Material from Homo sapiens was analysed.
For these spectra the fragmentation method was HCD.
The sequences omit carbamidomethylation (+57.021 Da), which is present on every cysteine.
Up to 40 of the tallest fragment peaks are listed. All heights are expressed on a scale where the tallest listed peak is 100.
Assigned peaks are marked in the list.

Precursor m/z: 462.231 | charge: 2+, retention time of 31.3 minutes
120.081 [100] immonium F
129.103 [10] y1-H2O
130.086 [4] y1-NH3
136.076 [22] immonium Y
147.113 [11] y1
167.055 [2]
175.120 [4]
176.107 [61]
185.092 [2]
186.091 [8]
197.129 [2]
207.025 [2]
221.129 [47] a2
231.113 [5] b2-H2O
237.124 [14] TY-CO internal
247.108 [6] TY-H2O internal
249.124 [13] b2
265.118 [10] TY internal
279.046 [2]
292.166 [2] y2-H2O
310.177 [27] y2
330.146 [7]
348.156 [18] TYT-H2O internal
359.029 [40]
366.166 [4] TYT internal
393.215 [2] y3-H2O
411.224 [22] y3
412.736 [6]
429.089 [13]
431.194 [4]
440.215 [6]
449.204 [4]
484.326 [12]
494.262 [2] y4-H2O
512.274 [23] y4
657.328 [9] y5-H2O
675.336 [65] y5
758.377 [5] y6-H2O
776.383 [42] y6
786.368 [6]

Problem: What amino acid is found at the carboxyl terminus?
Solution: Lysine, symbol K.

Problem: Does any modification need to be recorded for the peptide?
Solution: No, none to report.

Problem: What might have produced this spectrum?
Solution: FTYTTYK
Match confidence: high, 99%

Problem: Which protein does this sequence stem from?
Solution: C-C motif chemokine 14 (CCL14, Q16627), residues 37 to 43.

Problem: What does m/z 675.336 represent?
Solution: m/z 675.336, ion y5, the last 5 residues (YTTYK), charge 1+.